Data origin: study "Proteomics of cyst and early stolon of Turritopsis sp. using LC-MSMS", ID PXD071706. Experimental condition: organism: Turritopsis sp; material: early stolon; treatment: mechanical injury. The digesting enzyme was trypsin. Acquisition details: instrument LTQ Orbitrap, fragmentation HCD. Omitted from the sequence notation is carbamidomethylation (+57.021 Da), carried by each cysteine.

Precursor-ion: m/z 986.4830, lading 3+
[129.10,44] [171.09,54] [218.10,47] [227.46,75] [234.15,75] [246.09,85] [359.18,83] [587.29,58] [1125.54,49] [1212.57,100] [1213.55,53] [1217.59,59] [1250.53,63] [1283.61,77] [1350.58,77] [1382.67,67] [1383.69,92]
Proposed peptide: NMITGTSQADCAVLIVASSTGEFEAGISK (prob. 90%)
Modified residues: only the fixed ones
Formula: C124H205N33O46S2
Theoretical neutral mass: 2956.4158 Da
Mass error: +3.8 ppm
Intensity explained: 65%
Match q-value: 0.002
Observed mass: 2956.427 Da
Stretches of unproven order: N1-M2, T4-A12, V13-I15, S19-I27, S28-K29
Peak labels: y12 1212.57, b2 246.09, b3 359.18, y13 1283.61, y2 234.15, y14 1382.67, b12 1250.53, y6-NH3 587.29, y11 1125.54, a2 218.10, y1-H2O 129.10